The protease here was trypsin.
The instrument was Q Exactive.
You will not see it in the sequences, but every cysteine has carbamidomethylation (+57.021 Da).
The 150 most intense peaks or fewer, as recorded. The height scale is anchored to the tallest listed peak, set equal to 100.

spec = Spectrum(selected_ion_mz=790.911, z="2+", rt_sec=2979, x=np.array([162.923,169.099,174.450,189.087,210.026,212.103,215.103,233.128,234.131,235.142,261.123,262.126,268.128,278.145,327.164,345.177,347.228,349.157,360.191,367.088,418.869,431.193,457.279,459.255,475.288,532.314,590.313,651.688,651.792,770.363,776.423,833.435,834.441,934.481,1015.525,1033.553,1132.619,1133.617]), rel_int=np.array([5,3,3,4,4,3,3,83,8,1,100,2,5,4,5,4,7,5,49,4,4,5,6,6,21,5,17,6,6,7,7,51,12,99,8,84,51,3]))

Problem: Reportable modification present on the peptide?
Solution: None.

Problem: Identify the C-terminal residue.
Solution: Lysine, i.e. K.

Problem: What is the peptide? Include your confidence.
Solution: TSPYVVTGSVDQTVK
Assignment confidence: almost certain, 99%
Runners-up: none found

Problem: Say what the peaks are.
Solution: y3 347.228; y4 475.288; y5 590.313; y8 833.435; y9 934.481; y10 1033.553; y11 1132.619; b2 189.087; y4-H2O 457.279; b3-H2O 268.128; b4-H2O 431.193; int(VD) 215.103; int(PY-CO) 233.128; int(PY) 261.123; int(VTGS) 345.177; int(PYV) 360.191; int(PY-CO) M+1 234.131; int(PY) M+1 262.126; y8 M+1 834.441; y11 M+1 1133.617

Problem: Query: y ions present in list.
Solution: y3, y4, y5, y8, y9, y10 and y11.

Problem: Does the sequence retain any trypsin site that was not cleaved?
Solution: There are none.

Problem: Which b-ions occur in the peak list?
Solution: b2.